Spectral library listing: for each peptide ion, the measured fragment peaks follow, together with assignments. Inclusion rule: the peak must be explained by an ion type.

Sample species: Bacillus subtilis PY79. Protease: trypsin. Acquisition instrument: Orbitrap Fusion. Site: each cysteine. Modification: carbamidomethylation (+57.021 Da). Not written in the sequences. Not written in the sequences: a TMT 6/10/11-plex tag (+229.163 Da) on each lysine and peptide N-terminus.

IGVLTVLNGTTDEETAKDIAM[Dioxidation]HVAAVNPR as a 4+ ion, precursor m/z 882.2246
110.072 38 imm. H
175.120 11 y1
183.113 4 int TV-H2O
201.124 9 int TV
217.082 5 int TD
230.171 63 cleaved tag
242.151 4 int VAA
255.146 12 y2-NH3
272.173 13 y2
301.098 4 int M[Dioxidation]H
315.261 12 a1
343.255 10 b1
369.188 10 y3-NH3
400.277 20 b2
471.350 11 a3
485.285 6 y4
499.346 67 b3
544.331 4 int AKD
556.322 11 y5
584.436 4 a4
612.430 63 b4
627.359 67 y6
645.380 7 int TAKD
685.483 5 a5
695.468 63 b5-H2O
713.478 100 b5
726.428 33 y7
784.555 6 a6
794.536 17 b6-H2O
812.547 41 b6
863.488 19 y8
925.630 14 b7
1026.517 6 y9
1097.552 14 y10
1210.649 8 y11
1325.661 8 y12
1682.928 10 y13
1753.961 10 y14
1855.003 24 y15
1984.056 21 y16
2113.095 24 y17
2228.115 16 y18
2430.227 11 y20
Estimated confidence: high, 90%